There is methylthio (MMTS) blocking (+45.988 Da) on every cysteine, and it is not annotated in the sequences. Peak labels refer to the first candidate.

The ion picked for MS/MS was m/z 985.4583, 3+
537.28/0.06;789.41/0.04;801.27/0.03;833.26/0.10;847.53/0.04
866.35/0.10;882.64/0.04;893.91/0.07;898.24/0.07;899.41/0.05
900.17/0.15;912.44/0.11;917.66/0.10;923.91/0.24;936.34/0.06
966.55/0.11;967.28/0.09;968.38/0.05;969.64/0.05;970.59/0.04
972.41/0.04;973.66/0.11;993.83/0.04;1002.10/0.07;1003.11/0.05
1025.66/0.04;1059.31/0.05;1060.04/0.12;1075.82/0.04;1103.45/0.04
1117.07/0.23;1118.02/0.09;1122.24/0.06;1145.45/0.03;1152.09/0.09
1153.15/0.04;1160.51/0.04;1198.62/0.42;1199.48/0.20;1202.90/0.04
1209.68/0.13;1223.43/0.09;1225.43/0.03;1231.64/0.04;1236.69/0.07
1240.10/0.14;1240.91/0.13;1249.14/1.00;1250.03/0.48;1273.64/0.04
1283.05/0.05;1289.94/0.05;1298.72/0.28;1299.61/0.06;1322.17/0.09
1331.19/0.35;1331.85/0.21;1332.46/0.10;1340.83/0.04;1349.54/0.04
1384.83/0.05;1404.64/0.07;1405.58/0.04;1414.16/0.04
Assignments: y4+ (537.28) | y6+ +HD (789.41) | y7+ +F (936.34) | y9+ +TW (1223.43) | y14++ (847.53) | y15++ +T (898.24) | y17++ +AH (1002.10) | y19++ +DD (1117.07) | y20++ +Y (1198.62) | y21++ +T (1249.14) | y21+++ (833.26) | y22++ +V (1298.72) | y23+++ +T (900.17) | y24++ +A (1384.83) | b11+ (1160.51) | b13+ +TA (1332.46) | b21++ (1152.09) | b22++ +D (1209.68) | b23++ +K (1273.64) | b24++ +D (1331.19) | b25++ +F (1404.64) | y21-H2O++ (1240.10) | b24-H2O++ (1322.17) | b17++ or y22+++ (866.35) | y16++ or y25+++ (966.55)
ID: GEATVTYDDAHTAQSAITWFHDKDFK
Probability: 0.99
Other possibilities: nothing close
Chemical formula: C132H188N34O44
Calculated mass: 2953.3519 Da
Precursor mass error: +0.4 ppm
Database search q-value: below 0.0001
Protein: RNA-binding protein cabeza (BEMITA_LOCUS695, A0A9P0C061)
Order not fixed by the main ion series: G1-E2, A10-H11, Q14-I17, T18-W19

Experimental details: The sample was sourced from Bemisia tabaci. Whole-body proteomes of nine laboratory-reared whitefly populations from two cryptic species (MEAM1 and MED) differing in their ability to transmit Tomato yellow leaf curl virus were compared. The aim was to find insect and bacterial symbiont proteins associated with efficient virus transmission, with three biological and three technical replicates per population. The protease used was trypsin. Run on LTQ Orbitrap Velos. Fragment tolerance: 0.5 m/z.